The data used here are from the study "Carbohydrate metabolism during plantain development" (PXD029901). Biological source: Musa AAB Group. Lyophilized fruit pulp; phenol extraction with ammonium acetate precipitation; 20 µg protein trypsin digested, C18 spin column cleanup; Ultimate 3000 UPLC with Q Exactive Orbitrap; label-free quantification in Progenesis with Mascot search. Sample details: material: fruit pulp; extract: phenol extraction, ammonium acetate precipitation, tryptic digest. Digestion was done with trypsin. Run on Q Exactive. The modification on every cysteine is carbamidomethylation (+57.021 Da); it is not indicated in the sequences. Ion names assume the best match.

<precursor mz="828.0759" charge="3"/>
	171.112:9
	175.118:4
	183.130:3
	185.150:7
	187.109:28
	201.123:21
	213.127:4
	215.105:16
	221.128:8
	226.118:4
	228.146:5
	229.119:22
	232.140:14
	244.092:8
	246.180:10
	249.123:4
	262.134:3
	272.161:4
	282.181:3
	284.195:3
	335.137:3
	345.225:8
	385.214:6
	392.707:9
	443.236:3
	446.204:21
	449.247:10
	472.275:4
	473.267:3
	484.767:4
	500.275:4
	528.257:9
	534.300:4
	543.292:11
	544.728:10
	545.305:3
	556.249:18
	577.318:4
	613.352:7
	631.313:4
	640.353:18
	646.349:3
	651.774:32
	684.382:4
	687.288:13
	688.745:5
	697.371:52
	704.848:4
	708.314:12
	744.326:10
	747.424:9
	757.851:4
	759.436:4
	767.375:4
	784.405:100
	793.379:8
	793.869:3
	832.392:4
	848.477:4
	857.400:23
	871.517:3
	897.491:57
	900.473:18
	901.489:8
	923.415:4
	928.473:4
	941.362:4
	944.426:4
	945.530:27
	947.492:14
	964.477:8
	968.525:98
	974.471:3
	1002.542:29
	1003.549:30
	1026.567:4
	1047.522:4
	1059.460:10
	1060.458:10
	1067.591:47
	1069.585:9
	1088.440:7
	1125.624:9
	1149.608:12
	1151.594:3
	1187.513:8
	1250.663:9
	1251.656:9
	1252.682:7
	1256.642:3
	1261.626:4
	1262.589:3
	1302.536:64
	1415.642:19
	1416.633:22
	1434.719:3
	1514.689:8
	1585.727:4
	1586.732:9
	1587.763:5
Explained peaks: 175.118 [y1 +R], 232.140 [y2 +G], 345.225 [y3 +L], 640.353 [y6 +GHT], 697.371 [y7 +G], 784.405 [y8 +S], 392.707 [y8++], 897.491 [y9 +L], 449.247 [y9++], 968.525 [y10 +A], 484.767 [y10++], 1067.591 [y11 +V], 534.300 [y11++], 215.105 [b2 +DV], 556.249 [b5 +FGH], 687.288 [b6 +M], 857.400 [b8 +GL], 944.426 [b9 +S], 1059.460 [b10 +D], 1187.513 [b11 +Q], 1302.536 [b12 +D], 651.774 [b12++], 1415.642 [b13 +I], 708.314 [b13++], 1514.689 [b14 +V], 757.851 [b14++], 1585.727 [b15 +A], 793.379 [b15++], 767.375 [y8-NH3], 187.109 [a2], 528.257 [a5], 171.112 [internal GL], 201.123 [internal LS], 229.119 [internal DI], 244.092 [internal DQ], 272.161 [internal ALS], 284.195 [internal IVA], 1060.458 [b10 13C]
Rank 1: DVFGHMGLSDQDIVALSGGHTLGR (very strong)
Molecular formula: C106H168N32O35S
Theoretical neutral mass: 2481.2071 Da
Error: -0.5 ppm
Bonds covered: 17 of 23
Neutral mass: 2481.206 Da
Order taken from the database: D1-V2, F3-H5, G7-L8, G19-T21